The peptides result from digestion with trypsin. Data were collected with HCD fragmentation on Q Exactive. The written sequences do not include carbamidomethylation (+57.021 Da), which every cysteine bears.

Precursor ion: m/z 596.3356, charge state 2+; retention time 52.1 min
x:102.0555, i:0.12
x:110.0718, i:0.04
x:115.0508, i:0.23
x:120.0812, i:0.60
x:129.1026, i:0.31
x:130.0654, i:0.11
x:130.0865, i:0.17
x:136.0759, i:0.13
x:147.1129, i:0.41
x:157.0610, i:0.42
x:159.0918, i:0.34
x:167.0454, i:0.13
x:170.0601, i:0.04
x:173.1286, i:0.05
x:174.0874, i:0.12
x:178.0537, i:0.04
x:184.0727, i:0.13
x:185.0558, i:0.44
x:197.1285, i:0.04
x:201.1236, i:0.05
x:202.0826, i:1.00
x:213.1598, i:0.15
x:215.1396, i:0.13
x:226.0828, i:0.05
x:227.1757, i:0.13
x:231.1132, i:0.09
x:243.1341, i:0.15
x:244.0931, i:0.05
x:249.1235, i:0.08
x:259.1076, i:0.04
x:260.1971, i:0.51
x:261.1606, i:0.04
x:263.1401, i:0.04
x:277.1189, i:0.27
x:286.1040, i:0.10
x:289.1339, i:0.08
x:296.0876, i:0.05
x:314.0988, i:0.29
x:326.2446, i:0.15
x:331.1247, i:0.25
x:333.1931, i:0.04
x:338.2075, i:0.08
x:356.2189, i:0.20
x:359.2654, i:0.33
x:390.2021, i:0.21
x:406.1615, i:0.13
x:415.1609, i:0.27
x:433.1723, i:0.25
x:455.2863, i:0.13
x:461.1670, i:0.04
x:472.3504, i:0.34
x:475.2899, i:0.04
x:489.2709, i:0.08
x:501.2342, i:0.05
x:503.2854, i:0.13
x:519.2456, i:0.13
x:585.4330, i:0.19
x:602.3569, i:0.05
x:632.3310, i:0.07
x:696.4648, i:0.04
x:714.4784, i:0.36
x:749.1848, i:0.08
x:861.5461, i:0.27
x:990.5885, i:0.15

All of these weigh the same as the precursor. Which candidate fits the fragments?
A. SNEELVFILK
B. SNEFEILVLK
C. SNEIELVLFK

The answer is SNEFEILVLK, option B. Matched b and y ion counts: 6 for A, 10 for B and 5 for C.

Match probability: 99%
Peak labels: {"b2": 202.0826, "F immonium": 120.0812, "y2": 260.1971, "b2-NH3": 185.0558, "y1": 147.1129, "y6": 714.4784, "y4": 472.3504, "y3": 359.2654, "y1-H2O": 129.1026, "b3-NH3": 314.0988, "int EF": 277.1189, "y7": 861.5461, "b3": 331.1247, "int FEI": 390.2021, "int EIL": 356.2189, "y5": 585.4330, "y1-NH3": 130.0865, "int ILV": 326.2446, "int EI": 243.1341, "y8": 990.5885, "int LV": 213.1598, "int IL": 227.1757, "int FEIL": 503.2854, "int EI-CO": 215.1396, "int EFE": 406.1615, "int EILV": 455.2863, "b2-H2O": 184.0727, "int EFEI": 519.2456, "E immonium": 102.0555, "a2": 174.0874, "int EF-CO": 249.1235, "int EIL-H2O": 338.2075, "int NE": 244.0931, "int NE-H2O": 226.0828, "int EF-H2O": 259.1076, "y6-H2O": 696.4648, "b4-NH3": 461.1670}